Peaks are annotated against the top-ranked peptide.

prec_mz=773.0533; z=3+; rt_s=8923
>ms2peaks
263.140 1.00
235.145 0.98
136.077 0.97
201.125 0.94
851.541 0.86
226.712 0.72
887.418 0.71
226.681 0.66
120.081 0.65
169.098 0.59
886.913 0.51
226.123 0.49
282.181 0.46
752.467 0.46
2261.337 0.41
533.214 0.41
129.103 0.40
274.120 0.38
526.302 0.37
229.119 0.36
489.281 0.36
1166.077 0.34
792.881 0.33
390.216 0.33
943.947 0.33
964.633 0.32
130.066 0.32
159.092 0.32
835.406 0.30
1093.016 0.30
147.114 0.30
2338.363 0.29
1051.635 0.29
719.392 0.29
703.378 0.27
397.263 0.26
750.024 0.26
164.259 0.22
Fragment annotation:
120.081,F immonium
129.103,y1-H2O
147.114,y1
159.092,W immonium
274.120,b2
397.263,y3
526.302,y4
533.214,b4
752.467,y6
851.541,y7
964.633,y8
1051.635,y9
Peptide call: WSMQNFSPQC[+57.0215]SIVLLEHLK
Probability correct: 99%
Could also be: none found
Molecular formula: C104H161N27O29S2
Precursor mass error: -0.6 ppm
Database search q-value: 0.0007
Neutral mass: 2316.138 Da
Residues whose order the peaks leave open: W1-S2, M3-Q4, N5-C10, H17-L18

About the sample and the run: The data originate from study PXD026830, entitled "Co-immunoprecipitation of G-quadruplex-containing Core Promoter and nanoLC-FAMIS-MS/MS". The sample derives from Homo sapiens. Conditions of this sample: strain: HEK293T; material: nuclear extract; extract: pull-down with biotinylated G4-containing core promoter DNA; treatment: vehicle (DMSO). Peptides were produced with trypsin as the protease. MS/MS on Orbitrap Exploris 480, fragmentation by HCD.